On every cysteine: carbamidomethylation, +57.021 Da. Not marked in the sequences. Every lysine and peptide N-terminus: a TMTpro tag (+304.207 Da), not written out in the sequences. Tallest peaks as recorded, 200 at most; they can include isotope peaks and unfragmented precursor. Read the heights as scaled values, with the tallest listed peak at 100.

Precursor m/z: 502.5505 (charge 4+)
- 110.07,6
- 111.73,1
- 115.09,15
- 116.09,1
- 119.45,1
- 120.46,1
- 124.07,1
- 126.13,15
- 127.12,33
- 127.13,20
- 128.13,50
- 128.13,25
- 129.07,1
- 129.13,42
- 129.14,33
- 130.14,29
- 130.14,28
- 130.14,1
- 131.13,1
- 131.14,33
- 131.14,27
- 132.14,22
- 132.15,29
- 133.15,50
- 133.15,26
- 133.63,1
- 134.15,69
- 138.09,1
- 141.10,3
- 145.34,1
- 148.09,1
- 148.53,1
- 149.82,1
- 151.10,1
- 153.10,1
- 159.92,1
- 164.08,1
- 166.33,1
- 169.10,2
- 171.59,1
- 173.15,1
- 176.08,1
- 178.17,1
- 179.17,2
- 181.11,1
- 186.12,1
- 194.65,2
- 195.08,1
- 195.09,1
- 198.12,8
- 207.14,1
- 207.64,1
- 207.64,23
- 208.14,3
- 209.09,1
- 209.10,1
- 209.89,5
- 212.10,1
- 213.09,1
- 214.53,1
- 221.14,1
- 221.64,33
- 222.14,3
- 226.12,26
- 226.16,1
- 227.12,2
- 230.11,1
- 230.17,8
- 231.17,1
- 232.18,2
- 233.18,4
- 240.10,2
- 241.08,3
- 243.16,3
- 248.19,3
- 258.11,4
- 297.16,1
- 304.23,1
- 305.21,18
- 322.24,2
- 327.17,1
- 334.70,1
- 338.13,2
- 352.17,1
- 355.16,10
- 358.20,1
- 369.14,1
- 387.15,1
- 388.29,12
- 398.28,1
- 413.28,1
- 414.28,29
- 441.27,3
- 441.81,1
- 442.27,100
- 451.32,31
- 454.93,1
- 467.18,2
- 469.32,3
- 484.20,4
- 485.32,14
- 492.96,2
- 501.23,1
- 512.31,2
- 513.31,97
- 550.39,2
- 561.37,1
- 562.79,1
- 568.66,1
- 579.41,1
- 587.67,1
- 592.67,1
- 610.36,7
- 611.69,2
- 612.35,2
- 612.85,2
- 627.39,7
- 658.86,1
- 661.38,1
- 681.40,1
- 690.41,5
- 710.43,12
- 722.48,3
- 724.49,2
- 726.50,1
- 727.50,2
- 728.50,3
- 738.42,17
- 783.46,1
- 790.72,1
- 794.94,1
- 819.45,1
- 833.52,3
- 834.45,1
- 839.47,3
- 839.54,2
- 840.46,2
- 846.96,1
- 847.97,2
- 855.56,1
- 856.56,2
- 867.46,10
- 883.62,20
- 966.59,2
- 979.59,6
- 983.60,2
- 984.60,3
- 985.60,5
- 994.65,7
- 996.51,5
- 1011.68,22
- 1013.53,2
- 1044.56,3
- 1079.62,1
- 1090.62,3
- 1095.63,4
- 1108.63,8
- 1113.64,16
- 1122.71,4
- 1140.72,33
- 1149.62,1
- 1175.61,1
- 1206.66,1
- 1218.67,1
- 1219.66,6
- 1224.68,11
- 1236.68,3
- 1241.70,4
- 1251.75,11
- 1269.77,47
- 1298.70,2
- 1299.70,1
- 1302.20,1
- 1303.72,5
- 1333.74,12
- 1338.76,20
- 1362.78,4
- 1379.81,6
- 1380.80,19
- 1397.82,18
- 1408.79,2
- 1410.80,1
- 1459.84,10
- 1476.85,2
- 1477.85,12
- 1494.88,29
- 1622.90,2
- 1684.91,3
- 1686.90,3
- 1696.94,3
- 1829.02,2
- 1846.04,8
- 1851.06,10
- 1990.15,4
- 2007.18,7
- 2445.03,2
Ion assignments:
- 451.32: y_1 +K
- 226.16: y_1^2
- 883.62: y_2 +K
- 1011.68: y_3 +Q
- 1140.72: y_4 +E
- 1269.77: y_5 +E
- 1397.82: y_6 +Q
- 1494.88: y_7 +P
- 783.46: y_8^2 +A
- 442.27: b_1 +H
- 221.64: b_1^2
- 513.31: b_2 +A
- 610.36: b_3 +P
- 738.42: b_4 +Q
- 867.46: b_5 +E
- 996.51: b_6 +E
- 562.79: b_7^2 +Q
- 994.65: y_3-NH3
- 1122.71: y_4-H2O
- 1251.75: y_5-H2O
- 1379.81: y_6-H2O
- 1380.80: y_6-NH3
- 690.41: y_6-H2O^2
- 1476.85: y_7-H2O
- 1477.85: y_7-NH3
- 414.28: a_1
- 485.32: a_2
- 710.43: a_4
- 839.47: a_5
- 2007.18: precursor
- 141.10: int AP-CO
- 169.10: int AP
- 198.12: int PQ-CO
- 226.12: int PQ
- 230.11: int QE-CO
- 240.10: int QE-H2O
- 258.11: int QE
- 297.16: int APQ
- 355.16: int PQE
- 369.14: int QEE-H2O
- 387.15: int QEE
- 484.20: int PQEE
- 561.37: int QK
- 819.45: int EEQK
- 1044.56: int PQEEQK
- 110.07: imm H
- 305.21: cleaved tag
- 126.13: reporter
- 127.12: reporter
- 127.13: reporter
- 128.13: reporter
- 128.13: reporter
- 129.13: reporter
- 129.14: reporter
- 130.14: reporter
- 130.14: reporter
- 130.14: reporter
- 131.13: reporter
- 131.14: reporter
- 131.14: reporter
- 132.14: reporter
- 132.15: reporter
- 133.15: reporter
- 133.15: reporter
- 134.15: reporter
- 222.14: b_1^2 13C
- 227.12: int PQ 13C
Candidates:
* HAPQEEQKK - 99%
Chemical formula: C70[13C]21H150N18[15N]6O25
Explained intensity: 78%
Cleavages seen: 8 of 8
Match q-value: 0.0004
From protein: Cofilin-2-like (LOC103062012, A0A9F2R965)
Residues: 6-14
Organism: Python bivittatus
Precursor neutral mass: 2006.173 Da
Residues the ladder does not order: none

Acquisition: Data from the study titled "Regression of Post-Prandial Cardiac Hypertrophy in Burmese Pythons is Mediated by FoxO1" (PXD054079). The sample was taken from Python bivittatus. Conditions of this sample: material: heart ventricle tissue; mixed: pooled feeding timepoints (TMT multiplex). Digestion was done with trypsin. Instrument = Q Exactive HF-X. Peaks come from MaxQuant's processed lists, in which most multiply charged fragments are given as 1+.